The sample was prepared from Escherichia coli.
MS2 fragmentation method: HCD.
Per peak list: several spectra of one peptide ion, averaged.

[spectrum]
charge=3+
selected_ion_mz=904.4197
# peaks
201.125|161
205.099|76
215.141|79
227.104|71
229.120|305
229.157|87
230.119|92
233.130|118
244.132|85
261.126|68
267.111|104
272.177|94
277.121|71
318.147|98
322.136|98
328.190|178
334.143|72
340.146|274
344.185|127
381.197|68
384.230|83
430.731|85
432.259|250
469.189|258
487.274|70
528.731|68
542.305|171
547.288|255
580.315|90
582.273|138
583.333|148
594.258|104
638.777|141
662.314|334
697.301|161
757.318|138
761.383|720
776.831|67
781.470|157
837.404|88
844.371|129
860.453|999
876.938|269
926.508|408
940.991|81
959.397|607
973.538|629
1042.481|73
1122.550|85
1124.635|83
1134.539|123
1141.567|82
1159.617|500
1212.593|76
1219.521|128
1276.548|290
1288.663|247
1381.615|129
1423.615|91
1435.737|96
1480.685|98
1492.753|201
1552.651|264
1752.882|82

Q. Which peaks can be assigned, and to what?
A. y3 +KER = 432.259, y4 +D = 547.288, y5 +D = 662.314, y6 +V = 761.383, y6++ = 381.197, y7 +V = 860.453, y7++ = 430.731, y8 +L = 973.538, y8++ = 487.274, y9 +W = 1159.617, y9++ = 580.315, y10 +E = 1288.663, y11 +F = 1435.737, y12 +G = 1492.753, y14 +PY = 1752.882, y14++ = 876.938, b3 +AMH = 340.146, b4 +E = 469.189, b5 +L = 582.273, b6 +D = 697.301, b7 +F = 844.371, b8 +D = 959.397, b9++ +P = 528.731, b10 +Y = 1219.521, b11 +G = 1276.548, b11++ = 638.777, b12 +F = 1423.615, b13 +E = 1552.651, b13++ = 776.831, b3-H2O = 322.136, int LD-CO = 201.125, int GF = 205.099, int LD = 229.120, int PY-CO = 233.130, int DK = 244.132, int PY = 261.126, int HE = 267.111, int FE = 277.121, int PYG = 318.147, int GFE = 334.143, int PYGFE = 594.258, int LD isotope = 230.119

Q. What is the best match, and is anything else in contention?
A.
* AMHELDFDPYGFEWLVVDDKER [99%]

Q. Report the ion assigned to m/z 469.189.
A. For m/z 469.189, the assignment is b4: the first 4 residues (AMHE), charge 1+.

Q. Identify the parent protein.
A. 1,4-alpha-glucan branching enzyme GlgB (glgB, P07762), residues 615 to 636.